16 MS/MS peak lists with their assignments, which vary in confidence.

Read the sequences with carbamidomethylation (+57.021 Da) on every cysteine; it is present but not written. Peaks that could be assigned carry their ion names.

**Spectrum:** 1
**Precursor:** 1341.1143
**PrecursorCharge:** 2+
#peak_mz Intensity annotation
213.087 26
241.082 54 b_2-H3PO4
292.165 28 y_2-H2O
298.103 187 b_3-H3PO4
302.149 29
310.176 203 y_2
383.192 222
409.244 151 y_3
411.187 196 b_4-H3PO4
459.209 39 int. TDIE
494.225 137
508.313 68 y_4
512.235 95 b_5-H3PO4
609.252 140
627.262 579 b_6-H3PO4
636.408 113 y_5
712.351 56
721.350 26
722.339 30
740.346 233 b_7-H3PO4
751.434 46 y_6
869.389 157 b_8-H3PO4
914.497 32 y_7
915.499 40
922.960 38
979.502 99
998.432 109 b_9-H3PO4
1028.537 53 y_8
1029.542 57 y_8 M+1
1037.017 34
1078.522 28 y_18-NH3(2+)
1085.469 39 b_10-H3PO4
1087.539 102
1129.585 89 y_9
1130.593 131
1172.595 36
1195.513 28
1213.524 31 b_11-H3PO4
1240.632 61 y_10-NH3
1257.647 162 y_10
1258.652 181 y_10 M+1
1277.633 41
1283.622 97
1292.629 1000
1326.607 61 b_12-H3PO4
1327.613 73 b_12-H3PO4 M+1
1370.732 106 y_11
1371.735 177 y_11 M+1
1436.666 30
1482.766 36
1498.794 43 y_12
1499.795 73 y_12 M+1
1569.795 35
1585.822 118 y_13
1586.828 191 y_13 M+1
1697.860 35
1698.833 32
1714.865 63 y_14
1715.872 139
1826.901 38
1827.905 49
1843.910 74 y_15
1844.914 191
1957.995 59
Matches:
* [Acetyl]-S[Phospho]EGITDIEESQIQTNYDKVVYK, very high, 99%
Theoretical neutral mass: 2680.2157 Da

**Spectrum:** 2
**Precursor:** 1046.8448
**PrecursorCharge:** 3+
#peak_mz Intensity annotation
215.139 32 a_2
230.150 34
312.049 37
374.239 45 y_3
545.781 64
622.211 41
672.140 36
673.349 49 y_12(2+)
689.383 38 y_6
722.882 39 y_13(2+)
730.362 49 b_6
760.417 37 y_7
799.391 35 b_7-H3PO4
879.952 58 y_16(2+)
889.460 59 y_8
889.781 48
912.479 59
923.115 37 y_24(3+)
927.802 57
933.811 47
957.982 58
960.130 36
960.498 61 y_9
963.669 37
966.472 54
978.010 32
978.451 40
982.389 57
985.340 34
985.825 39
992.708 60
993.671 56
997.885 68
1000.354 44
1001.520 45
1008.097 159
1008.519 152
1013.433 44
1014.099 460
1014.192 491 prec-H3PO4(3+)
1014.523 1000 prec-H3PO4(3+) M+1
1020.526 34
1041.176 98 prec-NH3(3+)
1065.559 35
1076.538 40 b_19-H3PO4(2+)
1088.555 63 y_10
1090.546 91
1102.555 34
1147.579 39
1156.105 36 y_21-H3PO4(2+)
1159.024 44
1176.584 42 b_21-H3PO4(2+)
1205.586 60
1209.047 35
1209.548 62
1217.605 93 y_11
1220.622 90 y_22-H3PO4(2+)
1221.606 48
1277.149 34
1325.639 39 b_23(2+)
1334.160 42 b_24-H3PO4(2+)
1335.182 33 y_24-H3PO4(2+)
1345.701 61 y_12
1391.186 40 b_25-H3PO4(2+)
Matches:
* LEETKES[Phospho]LQNKGQEVKEQAEASIDNLK, very high, 99%
Theoretical neutral mass: 3137.5129 Da

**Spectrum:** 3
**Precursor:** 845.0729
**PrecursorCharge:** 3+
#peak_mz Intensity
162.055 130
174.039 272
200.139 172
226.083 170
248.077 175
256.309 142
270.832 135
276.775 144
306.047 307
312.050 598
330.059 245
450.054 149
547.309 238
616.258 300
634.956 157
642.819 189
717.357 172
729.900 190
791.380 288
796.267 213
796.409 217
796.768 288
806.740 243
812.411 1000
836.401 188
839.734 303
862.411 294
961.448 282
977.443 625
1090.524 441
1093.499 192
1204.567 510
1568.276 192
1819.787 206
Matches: no reliable match

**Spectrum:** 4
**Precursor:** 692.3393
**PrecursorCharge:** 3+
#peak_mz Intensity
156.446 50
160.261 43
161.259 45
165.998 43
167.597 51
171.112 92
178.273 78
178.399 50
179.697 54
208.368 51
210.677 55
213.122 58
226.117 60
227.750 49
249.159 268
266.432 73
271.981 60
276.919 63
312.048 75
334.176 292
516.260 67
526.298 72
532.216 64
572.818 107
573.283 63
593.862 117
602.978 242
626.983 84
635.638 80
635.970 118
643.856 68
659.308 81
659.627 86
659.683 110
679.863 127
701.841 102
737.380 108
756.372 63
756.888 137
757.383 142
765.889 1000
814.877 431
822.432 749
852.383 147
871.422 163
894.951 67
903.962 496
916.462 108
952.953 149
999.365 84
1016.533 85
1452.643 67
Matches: no peptide assigned

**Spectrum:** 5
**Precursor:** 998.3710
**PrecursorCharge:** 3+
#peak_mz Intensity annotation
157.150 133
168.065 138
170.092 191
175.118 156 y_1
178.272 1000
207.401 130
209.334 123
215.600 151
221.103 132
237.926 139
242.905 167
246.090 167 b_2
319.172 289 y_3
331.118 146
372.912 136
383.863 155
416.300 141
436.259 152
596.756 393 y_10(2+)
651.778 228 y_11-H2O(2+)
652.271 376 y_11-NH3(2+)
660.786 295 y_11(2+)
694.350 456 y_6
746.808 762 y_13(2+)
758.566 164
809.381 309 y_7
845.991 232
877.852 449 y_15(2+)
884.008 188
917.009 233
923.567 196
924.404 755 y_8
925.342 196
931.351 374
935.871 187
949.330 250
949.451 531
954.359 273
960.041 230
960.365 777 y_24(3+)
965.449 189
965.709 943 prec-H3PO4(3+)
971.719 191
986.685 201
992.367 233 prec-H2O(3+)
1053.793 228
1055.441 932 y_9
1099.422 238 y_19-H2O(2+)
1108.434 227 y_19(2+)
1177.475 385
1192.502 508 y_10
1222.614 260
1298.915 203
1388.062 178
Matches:
* NMNNS[Phospho]HSQMDFDGDQHMDDEFVSGR, moderate, 65%
* NMNNSHS[Phospho]QMDFDGDQHMDDEFVSGR, very low, 35%
Positional isomers that this scan does not fully resolve.

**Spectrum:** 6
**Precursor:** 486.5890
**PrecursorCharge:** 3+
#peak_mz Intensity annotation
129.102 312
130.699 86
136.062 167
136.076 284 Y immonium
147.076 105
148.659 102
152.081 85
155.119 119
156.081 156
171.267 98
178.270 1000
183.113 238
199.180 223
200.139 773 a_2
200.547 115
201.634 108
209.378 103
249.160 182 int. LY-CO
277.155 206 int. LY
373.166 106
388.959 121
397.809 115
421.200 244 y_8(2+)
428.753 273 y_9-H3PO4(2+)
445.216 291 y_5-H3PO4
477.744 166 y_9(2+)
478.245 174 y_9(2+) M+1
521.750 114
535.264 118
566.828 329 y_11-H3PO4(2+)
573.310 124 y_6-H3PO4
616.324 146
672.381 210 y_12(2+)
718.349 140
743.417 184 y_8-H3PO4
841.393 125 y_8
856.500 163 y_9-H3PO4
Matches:
* NLYIIAVKGSGS[Phospho]R, low, 50%
* NLYIIAVKGS[Phospho]GSR, low, 50%
Positional isomers that this scan does not fully resolve.

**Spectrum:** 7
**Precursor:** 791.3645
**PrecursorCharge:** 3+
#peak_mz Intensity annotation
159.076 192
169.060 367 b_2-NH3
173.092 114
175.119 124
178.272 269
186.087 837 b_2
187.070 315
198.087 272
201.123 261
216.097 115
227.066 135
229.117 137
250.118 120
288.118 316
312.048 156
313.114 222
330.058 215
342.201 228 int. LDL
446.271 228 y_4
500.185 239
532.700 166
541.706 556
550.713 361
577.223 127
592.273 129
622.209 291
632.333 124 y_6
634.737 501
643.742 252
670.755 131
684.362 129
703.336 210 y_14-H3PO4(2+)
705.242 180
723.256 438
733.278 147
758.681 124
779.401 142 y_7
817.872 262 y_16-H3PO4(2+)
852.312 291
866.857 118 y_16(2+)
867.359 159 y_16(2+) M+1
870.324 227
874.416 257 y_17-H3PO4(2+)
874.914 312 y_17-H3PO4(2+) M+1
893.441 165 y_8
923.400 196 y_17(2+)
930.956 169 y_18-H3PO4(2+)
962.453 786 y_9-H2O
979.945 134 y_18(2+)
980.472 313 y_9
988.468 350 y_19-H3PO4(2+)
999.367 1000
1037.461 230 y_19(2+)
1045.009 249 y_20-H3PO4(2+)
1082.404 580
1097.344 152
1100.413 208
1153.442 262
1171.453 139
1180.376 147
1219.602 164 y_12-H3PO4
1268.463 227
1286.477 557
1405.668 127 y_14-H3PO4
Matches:
* GQLDLINDGEGS[Phospho]LSNFADNGKK, moderate, 65%
* GQLDLINDGEGSLS[Phospho]NFADNGKK, very low, 35%
Positional isomers that this scan does not fully resolve.

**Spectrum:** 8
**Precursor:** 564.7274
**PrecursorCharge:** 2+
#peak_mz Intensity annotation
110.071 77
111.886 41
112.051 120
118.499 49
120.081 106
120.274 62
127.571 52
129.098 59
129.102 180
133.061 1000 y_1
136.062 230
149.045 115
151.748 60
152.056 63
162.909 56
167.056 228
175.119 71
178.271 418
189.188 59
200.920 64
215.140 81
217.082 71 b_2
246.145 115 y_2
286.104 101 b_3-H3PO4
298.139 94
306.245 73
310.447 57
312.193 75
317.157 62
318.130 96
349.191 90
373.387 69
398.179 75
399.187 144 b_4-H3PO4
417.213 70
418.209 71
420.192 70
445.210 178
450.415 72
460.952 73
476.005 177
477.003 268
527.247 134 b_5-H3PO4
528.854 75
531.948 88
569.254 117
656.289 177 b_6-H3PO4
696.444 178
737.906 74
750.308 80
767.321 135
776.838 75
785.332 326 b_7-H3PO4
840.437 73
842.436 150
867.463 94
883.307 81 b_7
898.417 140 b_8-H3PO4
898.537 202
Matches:
* SES[Phospho]LQEEIN, high, 85%
* S[Phospho]ESLQEEIN, very low, 15%
Positional isomers that this scan does not fully resolve.
Theoretical neutral mass: 1127.4384 Da

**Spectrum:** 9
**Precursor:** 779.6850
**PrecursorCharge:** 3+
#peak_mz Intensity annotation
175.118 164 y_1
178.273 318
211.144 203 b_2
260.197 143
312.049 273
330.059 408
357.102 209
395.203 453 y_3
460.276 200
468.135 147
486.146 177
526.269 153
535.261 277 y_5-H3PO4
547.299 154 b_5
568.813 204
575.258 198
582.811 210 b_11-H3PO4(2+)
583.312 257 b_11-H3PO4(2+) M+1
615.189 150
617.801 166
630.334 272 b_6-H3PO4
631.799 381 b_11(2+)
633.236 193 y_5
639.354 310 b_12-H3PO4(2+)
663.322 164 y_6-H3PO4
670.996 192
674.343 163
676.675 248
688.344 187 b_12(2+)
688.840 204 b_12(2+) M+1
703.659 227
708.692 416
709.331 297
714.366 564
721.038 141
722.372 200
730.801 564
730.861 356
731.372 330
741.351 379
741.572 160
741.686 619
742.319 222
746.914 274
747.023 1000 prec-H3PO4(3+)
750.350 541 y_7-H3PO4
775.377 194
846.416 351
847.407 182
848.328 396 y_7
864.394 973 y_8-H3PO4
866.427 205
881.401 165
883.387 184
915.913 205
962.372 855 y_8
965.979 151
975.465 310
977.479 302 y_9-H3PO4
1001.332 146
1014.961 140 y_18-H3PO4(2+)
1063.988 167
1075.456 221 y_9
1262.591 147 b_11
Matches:
* IPAQHT[Phospho]KTGTFINSQGT[Phospho]GYR, low, 55%
* IPAQHTKT[Phospho]GTFINSQGT[Phospho]GYR, very low, 35%
* IPAQHTKTGT[Phospho]FINSQGT[Phospho]GYR, very low, 10%
Positional isomers that this scan does not fully resolve.

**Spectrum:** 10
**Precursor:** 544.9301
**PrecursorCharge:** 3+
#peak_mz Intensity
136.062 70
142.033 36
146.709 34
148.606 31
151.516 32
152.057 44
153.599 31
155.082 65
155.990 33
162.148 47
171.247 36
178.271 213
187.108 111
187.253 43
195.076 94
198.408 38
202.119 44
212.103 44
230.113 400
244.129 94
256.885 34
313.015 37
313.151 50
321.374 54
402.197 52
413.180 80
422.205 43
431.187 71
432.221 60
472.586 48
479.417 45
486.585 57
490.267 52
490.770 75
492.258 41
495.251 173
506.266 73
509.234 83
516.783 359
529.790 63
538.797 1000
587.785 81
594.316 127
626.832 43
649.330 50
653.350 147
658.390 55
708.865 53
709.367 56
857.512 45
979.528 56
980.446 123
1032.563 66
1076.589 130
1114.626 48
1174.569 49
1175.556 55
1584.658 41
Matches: not identified

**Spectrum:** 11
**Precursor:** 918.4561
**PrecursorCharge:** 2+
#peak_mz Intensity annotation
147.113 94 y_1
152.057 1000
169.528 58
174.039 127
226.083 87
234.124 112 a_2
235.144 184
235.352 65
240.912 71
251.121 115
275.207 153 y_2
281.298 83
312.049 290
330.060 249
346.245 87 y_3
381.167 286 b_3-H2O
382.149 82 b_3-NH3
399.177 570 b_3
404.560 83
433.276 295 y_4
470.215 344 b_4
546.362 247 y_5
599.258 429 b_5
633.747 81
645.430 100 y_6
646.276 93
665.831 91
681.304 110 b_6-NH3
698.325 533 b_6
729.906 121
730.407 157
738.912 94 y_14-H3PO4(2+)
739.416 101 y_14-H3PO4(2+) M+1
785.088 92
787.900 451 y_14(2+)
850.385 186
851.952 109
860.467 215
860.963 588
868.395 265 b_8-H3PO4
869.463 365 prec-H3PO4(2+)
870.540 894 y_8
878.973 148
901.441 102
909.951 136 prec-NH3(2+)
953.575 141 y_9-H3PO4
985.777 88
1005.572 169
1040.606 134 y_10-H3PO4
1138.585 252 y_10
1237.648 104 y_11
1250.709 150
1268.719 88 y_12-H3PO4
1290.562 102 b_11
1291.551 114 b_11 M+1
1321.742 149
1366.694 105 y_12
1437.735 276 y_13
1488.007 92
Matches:
* NFHAEVST[Phospho]PQVLSAKK, high, 95%
* NFHAEVS[Phospho]TPQVLSAKK, very low, 5%
Positional isomers that this scan does not fully resolve.
Theoretical neutral mass: 1834.8979 Da

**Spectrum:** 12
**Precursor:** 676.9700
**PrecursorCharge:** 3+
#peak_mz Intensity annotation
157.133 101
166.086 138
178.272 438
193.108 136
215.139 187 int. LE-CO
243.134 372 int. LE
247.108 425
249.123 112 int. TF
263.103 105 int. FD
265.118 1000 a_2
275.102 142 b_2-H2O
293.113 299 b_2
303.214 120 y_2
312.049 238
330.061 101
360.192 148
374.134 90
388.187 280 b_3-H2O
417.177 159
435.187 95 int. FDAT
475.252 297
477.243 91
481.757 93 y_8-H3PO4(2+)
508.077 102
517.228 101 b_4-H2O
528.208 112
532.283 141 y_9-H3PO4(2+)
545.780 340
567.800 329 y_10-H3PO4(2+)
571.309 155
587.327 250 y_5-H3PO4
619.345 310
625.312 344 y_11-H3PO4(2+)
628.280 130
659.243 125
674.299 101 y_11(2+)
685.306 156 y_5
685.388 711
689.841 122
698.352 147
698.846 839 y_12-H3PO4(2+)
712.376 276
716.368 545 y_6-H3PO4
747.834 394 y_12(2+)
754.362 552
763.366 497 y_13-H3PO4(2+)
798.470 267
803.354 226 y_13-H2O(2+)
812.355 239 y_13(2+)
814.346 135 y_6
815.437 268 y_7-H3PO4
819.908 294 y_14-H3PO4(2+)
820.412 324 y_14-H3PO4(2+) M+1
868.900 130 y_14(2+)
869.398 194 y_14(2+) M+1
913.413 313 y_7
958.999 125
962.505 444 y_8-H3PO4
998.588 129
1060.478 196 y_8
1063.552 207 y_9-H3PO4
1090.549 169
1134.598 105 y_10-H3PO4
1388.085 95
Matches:
* EYLEFDATFVESNT[Phospho]RK, low, 55%
* EYLEFDATFVES[Phospho]NTRK, low, 45%
Positional isomers that this scan does not fully resolve.

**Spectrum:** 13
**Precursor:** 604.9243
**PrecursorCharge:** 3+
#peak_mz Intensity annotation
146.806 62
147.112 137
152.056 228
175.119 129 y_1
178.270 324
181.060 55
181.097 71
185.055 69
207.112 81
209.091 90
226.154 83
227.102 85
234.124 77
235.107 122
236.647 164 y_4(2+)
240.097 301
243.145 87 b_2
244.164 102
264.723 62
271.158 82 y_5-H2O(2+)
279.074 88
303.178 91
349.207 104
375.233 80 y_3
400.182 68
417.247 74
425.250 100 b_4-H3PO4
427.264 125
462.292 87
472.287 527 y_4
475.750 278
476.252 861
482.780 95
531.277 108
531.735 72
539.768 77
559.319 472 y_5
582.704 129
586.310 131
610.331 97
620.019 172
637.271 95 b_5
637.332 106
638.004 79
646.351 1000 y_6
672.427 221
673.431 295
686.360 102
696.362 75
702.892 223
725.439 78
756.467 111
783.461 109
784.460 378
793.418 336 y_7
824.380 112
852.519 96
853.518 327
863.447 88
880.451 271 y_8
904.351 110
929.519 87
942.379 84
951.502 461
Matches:
* NKS[Phospho]INS[Phospho]ESFSSPSLR, high, 95%
Theoretical neutral mass: 1811.7492 Da

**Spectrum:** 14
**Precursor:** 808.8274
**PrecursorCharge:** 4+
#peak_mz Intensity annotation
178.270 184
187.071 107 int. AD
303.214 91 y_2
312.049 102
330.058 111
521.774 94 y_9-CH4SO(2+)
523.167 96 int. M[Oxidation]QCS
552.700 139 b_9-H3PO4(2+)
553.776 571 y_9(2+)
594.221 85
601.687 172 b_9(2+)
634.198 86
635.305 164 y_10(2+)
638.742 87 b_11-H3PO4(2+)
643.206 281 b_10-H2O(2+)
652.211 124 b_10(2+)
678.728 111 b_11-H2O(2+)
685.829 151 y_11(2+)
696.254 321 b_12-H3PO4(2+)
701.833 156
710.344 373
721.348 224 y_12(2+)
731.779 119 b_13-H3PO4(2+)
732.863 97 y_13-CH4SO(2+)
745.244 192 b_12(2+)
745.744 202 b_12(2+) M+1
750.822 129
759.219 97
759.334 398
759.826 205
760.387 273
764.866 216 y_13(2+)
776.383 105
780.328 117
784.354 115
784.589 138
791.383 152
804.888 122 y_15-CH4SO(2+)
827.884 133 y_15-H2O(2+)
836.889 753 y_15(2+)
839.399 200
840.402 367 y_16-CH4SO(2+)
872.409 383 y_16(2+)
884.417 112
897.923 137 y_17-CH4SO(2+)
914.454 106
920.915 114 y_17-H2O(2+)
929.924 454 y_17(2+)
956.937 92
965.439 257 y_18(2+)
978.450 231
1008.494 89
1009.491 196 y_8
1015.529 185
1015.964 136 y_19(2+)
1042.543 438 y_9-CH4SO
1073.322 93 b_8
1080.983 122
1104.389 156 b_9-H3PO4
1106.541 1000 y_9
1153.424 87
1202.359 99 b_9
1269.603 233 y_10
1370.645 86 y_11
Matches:
* M[Oxidation]S[Phospho]DEEHTFETADAGSSATYPM[Oxidation]QCSALRK, moderate, 65%
* M[Oxidation]SDEEHT[Phospho]FETADAGSSATYPM[Oxidation]QCSALRK, very low, 25%
Positional isomers that this scan does not fully resolve.

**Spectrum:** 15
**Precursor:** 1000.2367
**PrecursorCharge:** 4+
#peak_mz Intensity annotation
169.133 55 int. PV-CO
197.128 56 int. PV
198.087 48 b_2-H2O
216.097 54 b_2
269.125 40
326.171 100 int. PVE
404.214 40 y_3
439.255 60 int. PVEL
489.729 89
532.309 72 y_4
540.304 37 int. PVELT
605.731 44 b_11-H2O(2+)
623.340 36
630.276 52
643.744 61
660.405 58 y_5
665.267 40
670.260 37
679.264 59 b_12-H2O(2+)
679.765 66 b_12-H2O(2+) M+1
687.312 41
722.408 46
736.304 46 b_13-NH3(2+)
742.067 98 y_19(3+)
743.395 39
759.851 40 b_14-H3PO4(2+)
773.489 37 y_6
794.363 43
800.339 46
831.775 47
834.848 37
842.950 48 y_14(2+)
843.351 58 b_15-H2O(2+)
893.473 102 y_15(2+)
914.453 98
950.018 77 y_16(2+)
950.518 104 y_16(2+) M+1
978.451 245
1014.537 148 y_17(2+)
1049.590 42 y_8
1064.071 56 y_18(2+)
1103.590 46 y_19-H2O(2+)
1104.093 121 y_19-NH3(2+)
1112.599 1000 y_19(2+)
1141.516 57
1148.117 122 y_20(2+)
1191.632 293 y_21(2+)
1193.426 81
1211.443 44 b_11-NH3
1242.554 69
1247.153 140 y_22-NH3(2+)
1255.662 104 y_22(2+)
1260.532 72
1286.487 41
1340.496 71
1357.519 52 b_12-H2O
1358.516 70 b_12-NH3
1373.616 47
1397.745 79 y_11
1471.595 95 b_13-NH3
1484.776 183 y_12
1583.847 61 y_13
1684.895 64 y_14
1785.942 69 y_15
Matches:
* QSTNFTHS[Phospho]TGSFLQSAPVELTTVSGYQEFLKKQEK, very low, 30%
* QST[Phospho]NFTHSTGSFLQSAPVELTTVSGYQEFLKKQEK, very low, 15%
* QSTNFT[Phospho]HSTGSFLQSAPVELTTVSGYQEFLKKQEK, very low, 15%
* QSTNFTHST[Phospho]GSFLQSAPVELTTVSGYQEFLKKQEK, very low, 15%
Positional isomers that this scan does not fully resolve.

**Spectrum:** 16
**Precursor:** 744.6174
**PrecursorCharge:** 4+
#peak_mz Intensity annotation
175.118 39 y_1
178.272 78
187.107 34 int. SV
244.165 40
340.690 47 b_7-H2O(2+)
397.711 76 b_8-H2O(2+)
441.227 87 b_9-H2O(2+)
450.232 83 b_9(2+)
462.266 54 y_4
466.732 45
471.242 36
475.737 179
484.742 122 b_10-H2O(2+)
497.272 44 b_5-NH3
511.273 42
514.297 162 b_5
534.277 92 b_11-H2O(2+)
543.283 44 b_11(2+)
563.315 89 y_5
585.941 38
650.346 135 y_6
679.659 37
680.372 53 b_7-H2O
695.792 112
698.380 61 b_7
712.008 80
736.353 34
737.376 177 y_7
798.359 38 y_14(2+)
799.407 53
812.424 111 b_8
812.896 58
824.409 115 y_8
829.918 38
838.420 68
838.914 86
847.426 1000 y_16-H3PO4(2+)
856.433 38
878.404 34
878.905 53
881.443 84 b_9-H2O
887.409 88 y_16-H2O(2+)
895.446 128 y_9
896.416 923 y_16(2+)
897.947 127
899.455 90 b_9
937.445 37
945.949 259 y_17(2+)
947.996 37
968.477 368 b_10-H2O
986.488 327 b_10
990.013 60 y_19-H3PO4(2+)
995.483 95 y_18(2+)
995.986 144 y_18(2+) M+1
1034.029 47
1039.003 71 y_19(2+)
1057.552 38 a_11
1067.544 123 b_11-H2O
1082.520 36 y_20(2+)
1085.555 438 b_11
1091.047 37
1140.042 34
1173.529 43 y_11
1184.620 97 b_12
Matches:
* KGTINPSNSSVVPVRVS[Phospho]YDASSSTSTVR, very high, 99%
Theoretical neutral mass: 2974.4397 Da

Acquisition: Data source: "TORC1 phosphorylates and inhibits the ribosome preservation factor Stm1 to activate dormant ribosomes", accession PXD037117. Species in the dataset: Saccharomyces cerevisiae and Homo sapiens. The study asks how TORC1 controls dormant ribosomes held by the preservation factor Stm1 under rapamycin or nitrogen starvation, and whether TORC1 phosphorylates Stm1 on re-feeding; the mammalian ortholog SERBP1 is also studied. Acquisition instrument: Orbitrap Fusion Lumos.